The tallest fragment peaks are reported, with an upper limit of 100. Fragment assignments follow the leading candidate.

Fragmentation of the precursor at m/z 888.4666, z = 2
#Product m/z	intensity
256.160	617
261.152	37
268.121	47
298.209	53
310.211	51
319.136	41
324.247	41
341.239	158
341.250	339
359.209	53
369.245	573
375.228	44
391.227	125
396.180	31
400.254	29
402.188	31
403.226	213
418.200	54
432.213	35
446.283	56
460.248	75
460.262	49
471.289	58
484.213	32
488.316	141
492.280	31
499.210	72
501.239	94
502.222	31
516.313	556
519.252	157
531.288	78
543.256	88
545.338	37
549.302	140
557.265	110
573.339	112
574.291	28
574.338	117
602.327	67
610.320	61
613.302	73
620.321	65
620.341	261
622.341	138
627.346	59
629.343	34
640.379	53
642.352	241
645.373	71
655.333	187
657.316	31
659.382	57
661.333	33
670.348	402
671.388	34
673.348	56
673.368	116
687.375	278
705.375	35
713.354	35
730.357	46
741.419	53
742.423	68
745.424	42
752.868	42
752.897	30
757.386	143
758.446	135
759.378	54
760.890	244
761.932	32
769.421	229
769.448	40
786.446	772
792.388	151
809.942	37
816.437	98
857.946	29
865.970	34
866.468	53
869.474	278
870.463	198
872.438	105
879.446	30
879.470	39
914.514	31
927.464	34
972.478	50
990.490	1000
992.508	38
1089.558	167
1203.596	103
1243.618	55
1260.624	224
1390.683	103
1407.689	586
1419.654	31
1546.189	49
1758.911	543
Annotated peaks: b3+ = 256.160; internal ALI = 298.209; internal FGN = 319.136; a4+ = 341.250; b4+ = 369.245; y4+ = 492.280; internal PGDAGT = 499.210; b5+ = 516.313; y5-H2O+ = 531.288; a6+ = 545.338; y5+ = 549.302; b6+ = 573.339; y6-H2O+ = 602.327; y6+ = 620.341; a7+ = 659.382; b7-NH3+ = 670.348; b7+ = 687.375; a8+ = 758.446; y15++ = 760.890; b8-NH3+ = 769.421; b8+ = 786.446; y8+ = 792.388; b9-H2O+ = 869.474; b9-NH3+ = 870.463; precursor-H2O++ = 879.470; y10-H2O+ = 972.478; y10+ = 990.490; y11+ = 1089.558; y12+ = 1203.596; y13+ = 1260.624; y14-NH3+ = 1390.683; y14+ = 1407.689
Peptide call: AALIFGNVTPGDAGTLMK
Estimated confidence: almost certain, 99%
Modifications: none; Theoretical neutral mass: 1774.9288 Da; Share of listed intensity explained: 61%; Cleavages seen: 10 of 17; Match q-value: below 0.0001; Order not shown by the fragments: A1-L3, T9-P10, G11-D12, T15-K18

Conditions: Digestion protease: trypsin.